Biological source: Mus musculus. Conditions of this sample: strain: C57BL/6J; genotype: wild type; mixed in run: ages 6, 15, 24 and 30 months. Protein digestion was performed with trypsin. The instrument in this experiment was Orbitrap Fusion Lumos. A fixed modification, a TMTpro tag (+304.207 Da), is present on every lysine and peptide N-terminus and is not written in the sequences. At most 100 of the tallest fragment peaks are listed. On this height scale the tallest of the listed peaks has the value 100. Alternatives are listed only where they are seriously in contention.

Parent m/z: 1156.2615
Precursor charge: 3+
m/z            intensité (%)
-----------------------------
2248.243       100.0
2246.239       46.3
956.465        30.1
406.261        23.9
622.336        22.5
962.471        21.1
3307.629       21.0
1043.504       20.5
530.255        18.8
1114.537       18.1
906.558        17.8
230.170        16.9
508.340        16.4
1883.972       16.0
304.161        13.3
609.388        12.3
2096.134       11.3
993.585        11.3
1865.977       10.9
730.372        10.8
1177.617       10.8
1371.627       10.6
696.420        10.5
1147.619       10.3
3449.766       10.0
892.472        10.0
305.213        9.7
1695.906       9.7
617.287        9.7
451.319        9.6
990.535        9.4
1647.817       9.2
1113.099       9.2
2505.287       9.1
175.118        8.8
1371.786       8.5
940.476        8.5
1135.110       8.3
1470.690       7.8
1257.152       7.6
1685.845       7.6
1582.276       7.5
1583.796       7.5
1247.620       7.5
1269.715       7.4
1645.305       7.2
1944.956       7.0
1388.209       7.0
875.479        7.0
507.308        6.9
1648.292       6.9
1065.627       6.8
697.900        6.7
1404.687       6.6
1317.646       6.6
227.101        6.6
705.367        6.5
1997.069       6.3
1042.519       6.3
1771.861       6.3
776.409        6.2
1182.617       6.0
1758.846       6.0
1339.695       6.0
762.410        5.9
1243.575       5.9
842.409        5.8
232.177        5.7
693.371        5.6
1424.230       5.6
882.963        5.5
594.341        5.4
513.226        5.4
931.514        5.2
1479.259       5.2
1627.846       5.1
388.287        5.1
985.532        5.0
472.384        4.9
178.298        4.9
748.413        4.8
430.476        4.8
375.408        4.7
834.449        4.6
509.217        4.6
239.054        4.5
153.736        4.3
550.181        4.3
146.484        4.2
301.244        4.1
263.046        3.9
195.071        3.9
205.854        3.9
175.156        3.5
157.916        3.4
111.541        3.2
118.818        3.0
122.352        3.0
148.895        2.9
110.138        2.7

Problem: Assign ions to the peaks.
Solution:
175.118	y1 +R
304.161	y2 +E
530.255	y4 +PE
617.287	y5 +S
730.372	y6 +L
956.465	y8 +PE
1043.504	y9 +S
1114.537	y10 +A
1243.575	y11 +E
1371.627	y12 +Q
1470.690	y13 +V
1583.796	y14 +L
1771.861	y16 +ST
2505.287	y20
406.261	b1 +T
622.336	b3 +SE
693.371	b4 +A
962.471	b7 +GPD
762.410	b9^2+ +KE
1695.906	b11 +TA
1883.972	b13 +ST
1997.069	b14 +L
2096.134	b15 +V
513.226	y4-NH3
882.963	b12-H2O^2+
1865.977	b13-H2O
594.341	a3
875.479	PDKET internal
305.213	cleaved tag

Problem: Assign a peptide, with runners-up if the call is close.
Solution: TSEAGPDKETASTLVQEASPELSPEER, 0.99

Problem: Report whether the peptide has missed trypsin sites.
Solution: 1 altogether: after K8.

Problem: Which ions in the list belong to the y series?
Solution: y1, y2, y4, y5, y6, y8, y9, y10, y11, y12, y13, y14, y16 and y20.

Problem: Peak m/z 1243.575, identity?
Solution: The peak at m/z 1243.575 is assigned to y11, which represents the last 11 residues (EASPELSPEER), charge 1+.

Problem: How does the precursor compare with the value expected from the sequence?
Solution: +0.5 ppm, based on a calculated m/z of 1156.2609.